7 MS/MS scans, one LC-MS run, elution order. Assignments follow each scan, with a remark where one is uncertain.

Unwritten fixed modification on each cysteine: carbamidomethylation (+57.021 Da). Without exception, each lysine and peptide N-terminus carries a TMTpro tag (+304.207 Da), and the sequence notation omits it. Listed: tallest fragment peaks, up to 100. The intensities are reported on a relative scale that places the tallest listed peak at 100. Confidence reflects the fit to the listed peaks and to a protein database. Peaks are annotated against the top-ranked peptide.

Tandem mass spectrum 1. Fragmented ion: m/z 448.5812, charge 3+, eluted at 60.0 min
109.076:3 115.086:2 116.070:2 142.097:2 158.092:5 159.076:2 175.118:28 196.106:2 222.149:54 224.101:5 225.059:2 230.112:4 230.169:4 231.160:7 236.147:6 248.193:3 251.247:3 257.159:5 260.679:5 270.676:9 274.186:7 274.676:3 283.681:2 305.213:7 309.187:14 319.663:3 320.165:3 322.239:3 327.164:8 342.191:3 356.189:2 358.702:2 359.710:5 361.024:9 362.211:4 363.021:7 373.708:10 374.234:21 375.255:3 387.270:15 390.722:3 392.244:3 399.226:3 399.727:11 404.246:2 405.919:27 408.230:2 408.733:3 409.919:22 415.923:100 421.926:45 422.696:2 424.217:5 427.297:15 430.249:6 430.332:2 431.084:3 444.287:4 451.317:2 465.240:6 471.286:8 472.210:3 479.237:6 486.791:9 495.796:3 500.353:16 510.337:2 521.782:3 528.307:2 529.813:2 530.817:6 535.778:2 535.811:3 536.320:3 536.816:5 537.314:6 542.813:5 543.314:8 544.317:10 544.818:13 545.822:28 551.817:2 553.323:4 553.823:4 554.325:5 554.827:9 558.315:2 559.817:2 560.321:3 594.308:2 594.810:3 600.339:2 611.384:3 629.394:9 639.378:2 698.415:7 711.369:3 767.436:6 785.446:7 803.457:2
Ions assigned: 158.092 y1-NH3, 175.118 y1, 231.160 b1++, 257.159 y2-NH3, 274.186 y2, 274.676 b2++, 305.213 intact tag, 309.187 b3-H3PO4++, 373.708 b4-H3PO4++, 387.270 y3, 415.923 precursor-H3PO4+++, 422.696 b4++, 430.249 b5-H3PO4++, 479.237 b5++, 486.791 b6-H3PO4++, 500.353 y4, 535.778 b6++, 536.320 b7-H3PO4++, 611.384 y5-H2O, 629.394 y5, 698.415 y6-H3PO4, 785.446 y7-H3PO4
Peptide call: RSS(ph)ELLVR
Confidence: 95%
Next best: RS(ph)SELLVR (prob. 5%)
Positional isomers that this scan does not fully resolve.

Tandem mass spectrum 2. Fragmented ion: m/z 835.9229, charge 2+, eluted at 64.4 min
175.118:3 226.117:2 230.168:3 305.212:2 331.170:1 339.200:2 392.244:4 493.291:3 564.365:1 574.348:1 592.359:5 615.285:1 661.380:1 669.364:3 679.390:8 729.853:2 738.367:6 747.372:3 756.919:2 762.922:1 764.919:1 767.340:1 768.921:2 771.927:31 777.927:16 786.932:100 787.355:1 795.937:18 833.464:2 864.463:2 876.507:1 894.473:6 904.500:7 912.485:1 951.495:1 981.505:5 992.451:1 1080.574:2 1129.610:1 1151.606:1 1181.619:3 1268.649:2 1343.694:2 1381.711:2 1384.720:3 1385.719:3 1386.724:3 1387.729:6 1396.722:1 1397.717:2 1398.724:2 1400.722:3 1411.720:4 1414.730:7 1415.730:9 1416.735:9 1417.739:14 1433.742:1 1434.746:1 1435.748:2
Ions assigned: 175.118 y1, 226.117 PQ internal, 305.212 intact tag, 331.170 y3-H3PO4, 339.200 PQL internal, 392.244 b1, 493.291 b2, 564.365 a3, 574.348 b3-H2O, 592.359 b3, 661.380 b4-H2O, 669.364 y6-H3PO4, 679.390 b4, 767.340 y6, 786.932 precursor-H3PO4++, 833.464 b6, 876.507 a7, 894.473 y9-H3PO4, 904.500 b7, 981.505 y10-H3PO4, 992.451 y9, 1080.574 y11-H3PO4, 1129.610 b9, 1181.619 y12-H3PO4
Peptide call: STVSPGAPQLS(ph)SR
Confidence: 60%
Next best: STVSPGAPQLSS(ph)R (prob. 40%)
Positional isomers that this scan does not fully resolve.

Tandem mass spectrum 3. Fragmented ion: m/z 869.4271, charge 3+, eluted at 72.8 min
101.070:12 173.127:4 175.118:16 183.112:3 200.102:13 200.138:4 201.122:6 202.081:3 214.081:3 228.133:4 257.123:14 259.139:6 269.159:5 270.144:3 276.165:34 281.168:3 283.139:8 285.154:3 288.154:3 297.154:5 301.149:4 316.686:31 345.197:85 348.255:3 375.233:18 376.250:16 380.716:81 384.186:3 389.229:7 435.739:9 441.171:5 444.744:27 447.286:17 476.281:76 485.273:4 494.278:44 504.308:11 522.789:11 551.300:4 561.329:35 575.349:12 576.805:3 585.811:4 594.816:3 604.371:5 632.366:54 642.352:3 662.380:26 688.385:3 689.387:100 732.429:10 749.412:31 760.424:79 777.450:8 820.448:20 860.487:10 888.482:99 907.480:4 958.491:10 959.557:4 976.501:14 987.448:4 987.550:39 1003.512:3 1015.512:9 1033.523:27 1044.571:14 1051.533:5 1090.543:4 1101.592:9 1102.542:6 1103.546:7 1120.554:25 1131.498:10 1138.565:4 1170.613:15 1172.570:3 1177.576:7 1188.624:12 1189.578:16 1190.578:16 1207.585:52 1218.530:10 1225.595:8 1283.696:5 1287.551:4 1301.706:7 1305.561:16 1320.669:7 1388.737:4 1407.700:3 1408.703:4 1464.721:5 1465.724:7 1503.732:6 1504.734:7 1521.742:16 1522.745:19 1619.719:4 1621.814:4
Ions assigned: 101.070 immonium Q, 173.127 SI-CO internal, 175.118 y1, 183.112 SI-H2O internal, 200.102 AQ internal, 200.138 QV-CO internal, 201.122 SI internal, 202.081 GGS internal, 228.133 QV internal, 257.123 GAQ internal, 259.139 y2-NH3, 270.144 SIS-H2O internal, 276.165 y2, 285.154 QVG internal, 288.154 SIS internal, 301.149 VGGS internal, 348.255 a1, 375.233 y3, 376.250 b1, 447.286 b2, 476.281 y4, 504.308 b3, 561.329 b4, 575.349 y5, 604.371 a5, 632.366 b5, 662.380 y6, 689.387 b6, 732.429 a7, 749.412 y7, 760.424 b7, 820.448 y8, 860.487 a8, 888.482 b8, 959.557 a9, 976.501 y10-H3PO4, 987.448 y9, 987.550 b9, 1033.523 y11-H3PO4, 1044.571 b10, 1101.592 b11, 1120.554 y12-H3PO4, 1131.498 y11, 1170.613 b12-H2O, 1188.624 b12, 1207.585 y13-H3PO4, 1218.530 y12, 1283.696 b13-H2O, 1287.551 y13-H2O, 1301.706 b13, 1305.561 y13, 1320.669 y14-H3PO4, 1388.737 b14, 1407.700 y15-H3PO4, 1408.703 y15-H3PO4 M+1, 1464.721 y16-H3PO4, 1465.724 y16-H3PO4 M+1, 1521.742 y17-H3PO4, 1522.745 y17-H3PO4 M+1, 1619.719 y17
Peptide call: AAGGAGAQVGGSISSGSS(ph)ASSVTVTR
Confidence: 65%
Next best: AAGGAGAQVGGSISSGS(ph)SASSVTVTR (prob. 35%)
Positional isomers that this scan does not fully resolve.

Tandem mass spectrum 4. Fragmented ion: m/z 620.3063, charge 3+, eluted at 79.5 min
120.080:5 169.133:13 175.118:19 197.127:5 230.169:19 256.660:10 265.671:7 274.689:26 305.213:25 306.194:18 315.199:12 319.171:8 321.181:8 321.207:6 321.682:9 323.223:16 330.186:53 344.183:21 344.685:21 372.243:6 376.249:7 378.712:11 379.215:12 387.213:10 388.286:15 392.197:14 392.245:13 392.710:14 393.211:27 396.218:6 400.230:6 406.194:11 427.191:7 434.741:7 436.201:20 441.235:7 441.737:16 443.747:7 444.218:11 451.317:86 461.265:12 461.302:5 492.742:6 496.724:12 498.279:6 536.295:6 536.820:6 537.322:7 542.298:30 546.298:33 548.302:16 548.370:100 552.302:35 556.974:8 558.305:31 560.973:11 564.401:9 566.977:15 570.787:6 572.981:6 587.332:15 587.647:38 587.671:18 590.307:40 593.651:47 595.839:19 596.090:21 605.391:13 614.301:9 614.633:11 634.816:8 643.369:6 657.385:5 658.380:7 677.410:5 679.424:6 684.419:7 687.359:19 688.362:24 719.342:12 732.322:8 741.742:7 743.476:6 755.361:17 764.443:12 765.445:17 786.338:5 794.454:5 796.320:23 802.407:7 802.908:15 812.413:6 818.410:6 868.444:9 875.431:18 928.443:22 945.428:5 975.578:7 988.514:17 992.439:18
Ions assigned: 120.080 immonium F, 175.118 y1, 265.671 b2-H3PO4++, 305.213 intact tag, 387.213 b4-H3PO4++, 427.191 y4-NH3, 436.201 b4++, 444.218 y4, 492.742 b5++, 570.787 b7++, 587.647 precursor-H3PO4+++, 614.301 precursor-H2O+++, 614.633 precursor-NH3+++, 634.816 b8++, 719.342 y6, 818.410 y7, 875.431 y8, 988.514 y9
Peptide call: RS(ph)QDLGVQFPGDR
Confidence: 85%

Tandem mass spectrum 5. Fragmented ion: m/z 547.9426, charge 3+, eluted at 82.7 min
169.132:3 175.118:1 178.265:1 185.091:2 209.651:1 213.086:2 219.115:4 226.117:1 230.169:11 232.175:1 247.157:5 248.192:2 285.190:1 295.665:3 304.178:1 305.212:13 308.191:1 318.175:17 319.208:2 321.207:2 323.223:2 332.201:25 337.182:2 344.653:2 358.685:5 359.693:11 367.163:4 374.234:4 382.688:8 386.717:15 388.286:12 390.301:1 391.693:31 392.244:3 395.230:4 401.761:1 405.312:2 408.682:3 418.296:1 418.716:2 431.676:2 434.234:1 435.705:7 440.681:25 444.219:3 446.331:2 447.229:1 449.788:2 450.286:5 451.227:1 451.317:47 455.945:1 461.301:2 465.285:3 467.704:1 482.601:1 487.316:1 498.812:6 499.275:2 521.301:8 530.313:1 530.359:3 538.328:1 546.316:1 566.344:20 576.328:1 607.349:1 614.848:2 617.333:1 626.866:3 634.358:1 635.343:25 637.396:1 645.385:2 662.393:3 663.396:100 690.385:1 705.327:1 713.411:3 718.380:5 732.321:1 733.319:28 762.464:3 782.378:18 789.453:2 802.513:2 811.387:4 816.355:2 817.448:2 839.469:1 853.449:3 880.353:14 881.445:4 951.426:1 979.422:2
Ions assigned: 185.091 PD-CO internal, 213.086 PD internal, 305.212 intact tag, 332.201 y3++, 444.219 a1, 451.317 y1, 521.301 b2-H3PO4, 566.344 y2, 635.343 b3-H3PO4, 645.385 y3-H2O, 663.396 y3, 705.327 a3, 733.319 b3, 762.464 y4, 782.378 b4-H3PO4, 816.355 b4-CH4SO, 880.353 b4, 881.445 b5-H3PO4, 951.426 a5, 979.422 b5
Peptide call: S(ph)FNM(ox)VPDK
Confidence: 90%

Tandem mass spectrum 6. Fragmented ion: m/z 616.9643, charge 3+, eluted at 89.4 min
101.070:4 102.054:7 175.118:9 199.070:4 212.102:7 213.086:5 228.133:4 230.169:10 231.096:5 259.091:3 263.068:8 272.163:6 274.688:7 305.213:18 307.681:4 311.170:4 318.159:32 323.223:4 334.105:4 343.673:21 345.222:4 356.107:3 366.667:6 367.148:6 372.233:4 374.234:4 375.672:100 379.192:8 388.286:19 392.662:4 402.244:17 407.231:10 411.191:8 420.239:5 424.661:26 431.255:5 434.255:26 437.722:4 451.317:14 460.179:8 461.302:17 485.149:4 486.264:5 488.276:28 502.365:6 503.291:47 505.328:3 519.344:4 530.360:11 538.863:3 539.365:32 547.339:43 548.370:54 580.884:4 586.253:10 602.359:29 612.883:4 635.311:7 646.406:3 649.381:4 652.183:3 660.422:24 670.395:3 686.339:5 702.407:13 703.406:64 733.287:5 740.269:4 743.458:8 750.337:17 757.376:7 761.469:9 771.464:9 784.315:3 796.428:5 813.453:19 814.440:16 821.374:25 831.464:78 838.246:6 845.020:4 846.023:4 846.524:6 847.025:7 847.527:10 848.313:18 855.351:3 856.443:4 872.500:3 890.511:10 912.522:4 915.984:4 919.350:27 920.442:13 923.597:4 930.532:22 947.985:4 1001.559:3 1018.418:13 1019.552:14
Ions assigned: 101.070 immonium Q, 175.118 y1, 228.133 GGL internal, 305.213 intact tag, 334.105 M(ox)DA internal, 345.222 y3, 402.244 y4, 407.231 y8-H2O++, 431.255 b2-H3PO4, 486.264 y5-NH3, 488.276 b3-H3PO4, 503.291 y5, 586.253 b3, 602.359 y6, 635.311 b4-H3PO4, 703.406 y7, 733.287 b4, 750.337 b5-H3PO4, 784.315 b5-CH4SO, 813.453 y8-H2O, 814.440 y8-NH3, 821.374 b6-H3PO4, 831.464 y8, 848.313 b5, 855.351 b6-CH4SO, 912.522 y9-H2O, 919.350 b6, 920.442 b7-H3PO4, 930.532 y9, 1018.418 b7
Peptide call: S(ph)GGM(ox)DAVQTVTGGLR
Confidence: 98%

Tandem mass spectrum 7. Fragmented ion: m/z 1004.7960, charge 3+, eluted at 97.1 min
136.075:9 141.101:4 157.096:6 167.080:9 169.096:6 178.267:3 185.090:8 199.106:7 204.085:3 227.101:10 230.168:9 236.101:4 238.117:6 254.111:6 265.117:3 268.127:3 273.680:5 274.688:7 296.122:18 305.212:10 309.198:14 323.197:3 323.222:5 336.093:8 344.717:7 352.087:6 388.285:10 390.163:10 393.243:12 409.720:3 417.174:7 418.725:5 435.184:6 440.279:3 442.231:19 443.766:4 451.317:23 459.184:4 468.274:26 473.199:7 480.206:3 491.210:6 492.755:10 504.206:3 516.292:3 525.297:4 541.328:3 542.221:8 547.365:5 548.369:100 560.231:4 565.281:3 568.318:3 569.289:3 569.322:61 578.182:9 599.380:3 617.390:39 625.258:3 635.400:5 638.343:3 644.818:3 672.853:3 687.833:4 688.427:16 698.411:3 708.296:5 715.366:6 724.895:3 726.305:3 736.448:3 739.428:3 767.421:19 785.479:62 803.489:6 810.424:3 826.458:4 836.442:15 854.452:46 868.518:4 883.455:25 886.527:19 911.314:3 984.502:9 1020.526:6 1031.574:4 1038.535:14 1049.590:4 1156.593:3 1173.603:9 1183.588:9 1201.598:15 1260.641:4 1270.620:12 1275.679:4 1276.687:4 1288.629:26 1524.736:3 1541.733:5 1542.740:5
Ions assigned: 136.075 immonium Y, 141.101 PA-CO internal, 157.096 SP-CO internal, 167.080 SP-H2O internal, 169.096 PA internal, 185.090 SP internal, 199.106 TP internal, 227.101 PE internal, 265.117 YT internal, 274.688 y2++, 305.212 intact tag, 309.198 y3-H3PO4++, 336.093 PAS(ph) internal, 344.717 y4-H3PO4++, 352.087 PSS(ph) internal, 390.163 PEY internal, 393.243 y5-H3PO4++, 435.184 SPSY internal, 440.279 a1, 442.231 y5++, 443.766 y6-H3PO4++, 451.317 y1, 468.274 b1, 491.210 PEYT internal, 492.755 y6++, 525.297 y7-H3PO4++, 541.328 a2, 548.369 y2, 565.281 y7-H2O++, 569.322 b2, 578.182 PSS(ph)PE internal, 617.390 y3-H3PO4, 638.343 y9-H3PO4++, 688.427 y4-H3PO4, 715.366 y3, 739.428 a4, 767.421 b4, 785.479 y5-H3PO4, 826.458 a5, 836.442 b5-H2O, 854.452 b5, 883.455 y5, 886.527 y6-H3PO4, 984.502 y6, 1020.526 b7-H2O, 1038.535 b7, 1049.590 y7-H3PO4, 1173.603 a8, 1183.588 b8-H2O, 1201.598 b8, 1260.641 a9, 1270.620 b9-H2O, 1275.679 y9-H3PO4, 1276.687 y9-H3PO4 M+1, 1288.629 b9, 1541.733 b12-H3PO4, 1542.740 b12-H3PO4 M+1
Peptide call: YTPTSPSYSPSS(ph)PEYTPAS(ph)PK
Confidence: 80%
Next best: YTPTSPSYSPS(ph)SPEYTPAS(ph)PK (prob. 15%)
Positional isomers that this scan does not fully resolve.

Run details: Experimental condition: fraction: 6. Peptides were generated by digestion with trypsin. Method used for fragmentation: HCD.